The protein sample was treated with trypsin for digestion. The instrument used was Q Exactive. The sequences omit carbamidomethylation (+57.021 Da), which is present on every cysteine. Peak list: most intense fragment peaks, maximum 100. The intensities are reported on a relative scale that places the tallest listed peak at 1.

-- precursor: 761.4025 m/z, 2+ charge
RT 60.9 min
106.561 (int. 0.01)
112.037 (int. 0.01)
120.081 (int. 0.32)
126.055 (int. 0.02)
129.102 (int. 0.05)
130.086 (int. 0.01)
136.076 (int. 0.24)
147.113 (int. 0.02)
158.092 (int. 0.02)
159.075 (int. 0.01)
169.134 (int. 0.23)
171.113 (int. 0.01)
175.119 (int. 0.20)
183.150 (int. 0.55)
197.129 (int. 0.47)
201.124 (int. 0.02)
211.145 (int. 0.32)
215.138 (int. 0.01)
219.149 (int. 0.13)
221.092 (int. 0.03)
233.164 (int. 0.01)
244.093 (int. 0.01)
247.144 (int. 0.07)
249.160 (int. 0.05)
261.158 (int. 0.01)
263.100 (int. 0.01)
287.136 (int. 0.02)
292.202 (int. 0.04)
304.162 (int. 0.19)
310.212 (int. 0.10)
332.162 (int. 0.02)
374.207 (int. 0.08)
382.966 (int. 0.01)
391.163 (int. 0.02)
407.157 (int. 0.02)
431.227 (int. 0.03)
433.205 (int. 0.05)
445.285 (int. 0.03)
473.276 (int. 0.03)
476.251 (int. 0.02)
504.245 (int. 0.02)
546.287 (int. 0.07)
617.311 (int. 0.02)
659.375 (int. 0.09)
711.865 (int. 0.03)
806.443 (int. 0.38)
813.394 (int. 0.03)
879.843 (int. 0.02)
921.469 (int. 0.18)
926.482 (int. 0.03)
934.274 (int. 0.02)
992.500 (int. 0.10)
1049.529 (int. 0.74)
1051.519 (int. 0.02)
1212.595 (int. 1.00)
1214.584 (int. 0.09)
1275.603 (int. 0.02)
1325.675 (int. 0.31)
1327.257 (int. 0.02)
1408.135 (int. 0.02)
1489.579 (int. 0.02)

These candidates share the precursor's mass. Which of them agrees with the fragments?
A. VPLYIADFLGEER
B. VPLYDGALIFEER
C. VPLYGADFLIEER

(C)
Matching the b and y ions to the spectrum gives 10 for A, 11 for B and 15 for C.

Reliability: very strong
Identified fragments: immonium F at 120.08; immonium Y at 136.08; y1-NH3 at 158.09; a2 at 169.13; y1 at 175.12; internal PL-CO at 183.15; b2 at 197.13; internal PL at 211.15; internal YG at 221.09; internal FL-CO at 233.16; internal GAD at 244.09; internal FL at 261.16; y2-NH3 at 287.14; b3-H2O at 292.20; y2 at 304.16; b3 at 310.21; internal PLY at 374.21; internal GADF at 391.16; internal YGAD at 407.16; internal PLYG at 431.23; y3 at 433.21; a4 at 445.29; b4 at 473.28; y4 at 546.29; y5 at 659.38; y12 2+ at 711.87; y6 at 806.44; y7 at 921.47; y8 at 992.50; y9 at 1049.53; y10 at 1212.60; y11 at 1325.68